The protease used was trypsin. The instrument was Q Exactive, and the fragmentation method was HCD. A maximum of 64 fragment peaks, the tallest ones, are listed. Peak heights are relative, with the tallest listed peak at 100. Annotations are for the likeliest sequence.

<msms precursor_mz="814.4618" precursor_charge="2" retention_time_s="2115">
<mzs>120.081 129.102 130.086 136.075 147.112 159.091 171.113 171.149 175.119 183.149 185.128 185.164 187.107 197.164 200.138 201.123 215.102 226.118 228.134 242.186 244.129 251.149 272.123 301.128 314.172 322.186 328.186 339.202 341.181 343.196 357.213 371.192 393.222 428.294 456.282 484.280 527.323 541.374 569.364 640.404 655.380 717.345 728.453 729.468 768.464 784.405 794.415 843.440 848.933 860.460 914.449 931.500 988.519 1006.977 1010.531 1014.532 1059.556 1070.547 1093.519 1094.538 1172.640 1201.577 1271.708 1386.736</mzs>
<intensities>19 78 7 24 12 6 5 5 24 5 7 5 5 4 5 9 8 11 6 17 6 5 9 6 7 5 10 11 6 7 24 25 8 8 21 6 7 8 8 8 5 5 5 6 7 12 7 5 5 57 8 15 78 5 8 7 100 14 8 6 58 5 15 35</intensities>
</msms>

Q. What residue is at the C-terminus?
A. R, that is, arginine.

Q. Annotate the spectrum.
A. {"175.119": "y1 +R", "322.186": "y2 +F", "393.222": "y3 +A", "860.460": "y7", "931.500": "y8 +A", "988.519": "y9 +G", "1059.556": "y10 +A", "1172.640": "y11 +I", "1271.708": "y12 +V", "1386.736": "y13 +D", "242.186": "b2 +LK", "357.213": "b3 +D", "456.282": "b4 +V", "569.364": "b5 +I", "640.404": "b6 +A", "768.464": "b8 +GA", "843.440": "y7-NH3", "339.202": "b3-H2O", "185.128": "int. IA", "187.107": "int. DV-CO", "215.102": "int. DV", "226.118": "int. GAP", "244.129": "int. KD", "328.186": "int. DVI", "343.196": "int. KDV", "371.192": "int. LQE", "120.081": "imm F"}

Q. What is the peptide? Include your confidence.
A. LKDVIAGAPLQEAFR
Estimated confidence: secure

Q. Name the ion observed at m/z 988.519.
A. The peak at m/z 988.519 comes from y9, that is, the last 9 residues (GAPLQEAFR), charge 1+.

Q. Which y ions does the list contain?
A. y1, y2, y3, y7, y8, y9, y10, y11, y12 and y13.

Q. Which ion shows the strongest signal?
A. The ion observed at m/z 1059.556 is y10. It represents the last 10 residues (AGAPLQEAFR), charge 1+.

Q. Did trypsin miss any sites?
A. missed=1; after K2.